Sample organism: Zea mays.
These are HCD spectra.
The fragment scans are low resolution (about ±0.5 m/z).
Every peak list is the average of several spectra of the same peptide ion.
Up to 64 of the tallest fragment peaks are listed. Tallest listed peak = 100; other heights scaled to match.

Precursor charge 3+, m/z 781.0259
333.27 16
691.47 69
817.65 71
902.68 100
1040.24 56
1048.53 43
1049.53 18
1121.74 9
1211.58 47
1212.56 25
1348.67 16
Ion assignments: y6 = 691.47, y10 = 1048.53, y11 +Y = 1211.58, y12 +H = 1348.67, y15^2 +SPT = 817.65, y17^2 +GI = 902.68, y19^2 +FQ = 1040.24, y20^2 +Y = 1121.74, y10+i = 1049.53, y11+i = 1212.56
Sequence: VYFQGISPTHYNGADWGEGSR
Conf.: very likely, 90%
Elemental formula: C105H145N29O33; Cleavages seen: 8 of 20